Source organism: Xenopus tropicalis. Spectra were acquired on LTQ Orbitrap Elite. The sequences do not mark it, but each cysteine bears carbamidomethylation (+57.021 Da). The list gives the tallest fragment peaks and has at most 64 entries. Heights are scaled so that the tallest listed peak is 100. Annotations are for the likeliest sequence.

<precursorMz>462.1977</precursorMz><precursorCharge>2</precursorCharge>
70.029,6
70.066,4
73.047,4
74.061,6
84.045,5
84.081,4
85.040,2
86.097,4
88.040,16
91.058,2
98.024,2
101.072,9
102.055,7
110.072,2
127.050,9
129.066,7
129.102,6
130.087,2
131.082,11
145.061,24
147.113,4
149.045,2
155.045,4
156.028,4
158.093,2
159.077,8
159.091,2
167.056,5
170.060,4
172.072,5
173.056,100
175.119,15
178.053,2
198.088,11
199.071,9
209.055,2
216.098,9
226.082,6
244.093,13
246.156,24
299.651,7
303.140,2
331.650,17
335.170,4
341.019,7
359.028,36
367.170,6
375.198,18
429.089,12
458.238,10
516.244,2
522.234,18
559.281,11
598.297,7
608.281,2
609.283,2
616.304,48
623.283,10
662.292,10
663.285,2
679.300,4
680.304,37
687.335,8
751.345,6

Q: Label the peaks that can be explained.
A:
y1 175.12
y2 246.16
y3 375.20
y4 522.23
y5 623.28
y6 680.30
y7 751.35
b2 173.06
b3 244.09
y1-17 158.09
y4-64 458.24
y5-64 559.28
y5-18(2+) 303.14
y6-64 616.30
y6-18 662.29
y6-18(2+) 331.65
y7-64 687.34
y7-18(2+) 367.17
b2-18 155.05
b2-17 156.03
b3-18 226.08
a1 88.04
a2 145.06
a3 216.10
internal-GA-28 101.07
internal-GA 129.07
internal-GT-28 131.08
internal-GT 159.08
Imm-T 74.06
Imm-E-18 84.05
Imm-E 102.06
y6-18 M+1 663.29

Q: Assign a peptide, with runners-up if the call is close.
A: {"N(deam)GAGTM(ox)EAR": "99%"}

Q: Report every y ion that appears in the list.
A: y1, y2, y3, y4, y5, y6 and y7.

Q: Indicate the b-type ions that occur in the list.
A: b2 and b3.